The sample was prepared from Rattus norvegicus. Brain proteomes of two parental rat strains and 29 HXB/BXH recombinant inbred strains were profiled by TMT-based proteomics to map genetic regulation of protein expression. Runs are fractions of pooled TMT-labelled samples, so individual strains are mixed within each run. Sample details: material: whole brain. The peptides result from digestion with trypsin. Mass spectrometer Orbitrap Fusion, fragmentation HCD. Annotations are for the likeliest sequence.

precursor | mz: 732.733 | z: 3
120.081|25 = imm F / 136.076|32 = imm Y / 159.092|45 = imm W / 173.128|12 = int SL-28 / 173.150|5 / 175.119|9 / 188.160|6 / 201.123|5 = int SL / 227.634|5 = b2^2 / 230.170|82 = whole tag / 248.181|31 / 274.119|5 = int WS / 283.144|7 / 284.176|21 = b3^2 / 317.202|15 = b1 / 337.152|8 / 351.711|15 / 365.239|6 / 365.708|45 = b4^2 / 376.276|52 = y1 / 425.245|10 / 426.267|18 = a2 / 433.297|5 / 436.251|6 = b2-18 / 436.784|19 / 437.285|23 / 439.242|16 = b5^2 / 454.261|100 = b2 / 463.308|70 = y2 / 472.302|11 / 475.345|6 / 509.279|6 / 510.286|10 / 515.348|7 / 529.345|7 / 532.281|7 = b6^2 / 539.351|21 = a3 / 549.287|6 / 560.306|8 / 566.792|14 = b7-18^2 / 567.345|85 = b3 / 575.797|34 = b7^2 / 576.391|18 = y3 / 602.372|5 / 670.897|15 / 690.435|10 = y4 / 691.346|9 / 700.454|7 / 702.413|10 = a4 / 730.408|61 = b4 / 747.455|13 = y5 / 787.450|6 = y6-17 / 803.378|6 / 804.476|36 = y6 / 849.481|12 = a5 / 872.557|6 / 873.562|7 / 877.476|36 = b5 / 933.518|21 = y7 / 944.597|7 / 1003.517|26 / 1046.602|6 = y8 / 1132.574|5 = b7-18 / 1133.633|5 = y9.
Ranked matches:
1. [+229.1629]-SHIYFWSLEGGNLSK[+229.1629] | very strong
PTMs: a TMT 6/10/11-plex tag on the N-terminus and a TMT 6/10/11-plex tag on K15 | Molecular formula: C97[13C]8H156N22[15N]2O27 | Theoretical neutral mass: 2195.1781 Da | Share of listed intensity explained: 76% | Cleavages seen: 14 of 14 | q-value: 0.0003 | Precursor neutral mass: 2195.177 Da